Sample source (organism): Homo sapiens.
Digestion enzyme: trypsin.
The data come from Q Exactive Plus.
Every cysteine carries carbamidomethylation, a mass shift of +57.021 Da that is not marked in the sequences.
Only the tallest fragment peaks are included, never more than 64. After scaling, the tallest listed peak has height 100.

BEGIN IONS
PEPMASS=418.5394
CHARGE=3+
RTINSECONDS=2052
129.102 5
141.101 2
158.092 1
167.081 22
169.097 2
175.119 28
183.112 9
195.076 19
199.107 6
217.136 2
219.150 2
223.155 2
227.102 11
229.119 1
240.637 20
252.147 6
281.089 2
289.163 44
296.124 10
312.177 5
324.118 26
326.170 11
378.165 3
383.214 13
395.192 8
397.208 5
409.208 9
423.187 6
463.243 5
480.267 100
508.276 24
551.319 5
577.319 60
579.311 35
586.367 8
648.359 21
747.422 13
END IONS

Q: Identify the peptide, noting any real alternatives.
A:
1) LS(+79.97)PEVAPPAHR: 99%

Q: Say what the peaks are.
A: 480.267 [y4+] | 577.319 [y5+] | 289.163 [y5++] | 579.311 [b6-H3PO4+] | 175.119 [y1+] | 508.276 [b5-H3PO4+] | 648.359 [y6+] | 240.637 [y4++] | 747.422 [y7+] | 383.214 [y3+] | 227.102 [int. PE] | 326.170 [int. PEV] | 183.112 [b2-H3PO4+] | 409.208 [b4-H3PO4+] | 199.107 [int. PE-CO] | 312.177 [y2+] | 463.243 [y4-NH3+] | 397.208 [int. PEVA] | 281.089 [b2+] | 141.101 [int. AP-CO] | 169.097 [int. AP] | 229.119 [int. EV] | 158.092 [y1-NH3+]

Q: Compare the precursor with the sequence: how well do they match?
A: The m/z calculates to 418.5395, so the error is -0.1 ppm.

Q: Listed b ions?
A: b2.